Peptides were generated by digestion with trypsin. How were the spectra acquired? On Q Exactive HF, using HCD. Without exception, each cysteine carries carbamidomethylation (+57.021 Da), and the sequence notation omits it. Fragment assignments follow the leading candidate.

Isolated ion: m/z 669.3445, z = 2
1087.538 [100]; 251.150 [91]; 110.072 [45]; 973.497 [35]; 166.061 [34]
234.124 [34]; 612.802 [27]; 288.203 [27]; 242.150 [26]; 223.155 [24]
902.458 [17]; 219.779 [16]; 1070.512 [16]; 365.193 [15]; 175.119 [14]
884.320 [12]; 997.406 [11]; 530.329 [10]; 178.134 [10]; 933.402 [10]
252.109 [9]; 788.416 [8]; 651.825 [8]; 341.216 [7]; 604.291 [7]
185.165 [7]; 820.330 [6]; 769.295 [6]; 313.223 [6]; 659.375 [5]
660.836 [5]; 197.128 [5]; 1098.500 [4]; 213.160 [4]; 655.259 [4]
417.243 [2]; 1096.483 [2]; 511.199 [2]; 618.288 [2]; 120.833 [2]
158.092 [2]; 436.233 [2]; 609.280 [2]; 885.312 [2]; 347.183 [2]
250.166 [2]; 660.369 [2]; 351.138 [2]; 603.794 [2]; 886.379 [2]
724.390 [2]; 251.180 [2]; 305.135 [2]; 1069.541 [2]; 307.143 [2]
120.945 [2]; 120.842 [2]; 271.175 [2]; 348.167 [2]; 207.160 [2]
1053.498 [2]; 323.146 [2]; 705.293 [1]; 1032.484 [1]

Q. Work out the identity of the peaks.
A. 175.119 y1+ +R, 288.203 y2+ +L, 417.243 y3+ +E, 530.329 y4+ +I, 659.375 y5+ +E, 788.416 y6+ +E, 902.458 y7+ +N, 973.497 y8+ +A, 1087.538 y9+ +N, 612.802 y10++ +H, 251.150 b2+ +LH, 365.193 b3+ +N, 436.233 b4+ +A, 158.092 y1-NH3+, 271.175 y2-NH3+, 1070.512 y9-NH3+, 603.794 y10-H2O++, 604.291 y10-NH3++, 347.183 b3-H2O+, 348.167 b3-NH3+, 1032.484 b9-H2O+, 223.155 a2+, 660.836 precursor-NH3++, 252.109 internal-HN, 323.146 internal-HNA, 110.072 Imm-H

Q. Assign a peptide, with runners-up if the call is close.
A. LHNANEEIELR
ID confidence: 99%

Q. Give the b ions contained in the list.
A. b2, b3 and b4.

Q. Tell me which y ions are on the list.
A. y1, y2, y3, y4, y5, y6, y7, y8, y9 and y10.

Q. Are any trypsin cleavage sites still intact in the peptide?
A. None present.